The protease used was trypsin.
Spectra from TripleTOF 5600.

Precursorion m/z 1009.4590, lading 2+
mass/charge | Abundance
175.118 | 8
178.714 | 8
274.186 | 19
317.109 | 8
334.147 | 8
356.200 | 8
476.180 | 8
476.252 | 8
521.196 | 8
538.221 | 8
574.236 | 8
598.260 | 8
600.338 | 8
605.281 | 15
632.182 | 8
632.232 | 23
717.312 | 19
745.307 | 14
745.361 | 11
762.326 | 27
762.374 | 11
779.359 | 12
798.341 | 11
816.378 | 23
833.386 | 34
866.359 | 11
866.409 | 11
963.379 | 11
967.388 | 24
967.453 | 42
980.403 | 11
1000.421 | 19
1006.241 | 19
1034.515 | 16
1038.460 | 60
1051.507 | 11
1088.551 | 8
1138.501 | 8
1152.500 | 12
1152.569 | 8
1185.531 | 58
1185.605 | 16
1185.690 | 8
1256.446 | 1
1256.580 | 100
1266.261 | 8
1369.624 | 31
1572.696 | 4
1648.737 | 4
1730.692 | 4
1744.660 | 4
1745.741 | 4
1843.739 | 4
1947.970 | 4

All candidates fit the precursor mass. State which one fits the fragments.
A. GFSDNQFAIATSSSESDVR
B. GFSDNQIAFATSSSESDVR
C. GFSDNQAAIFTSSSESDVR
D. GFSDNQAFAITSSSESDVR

(B)

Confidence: 0.99
Fragment annotation:
| m/z | ion |
|---|---|
| 1256.580 | y12 |
| 1038.460 | y10 |
| 1185.531 | y11 |
| 833.386 | b8 |
| 762.326 | y7-NH3 |
| 632.232 | b6-NH3 |
| 274.186 | y2 |
| 605.281 | y5 |
| 745.307 | b7-NH3 |
| 779.359 | y7 |
| 175.118 | y1 |
| 317.109 | int(SDN) |
| 476.252 | y4 |
| 521.196 | b5 |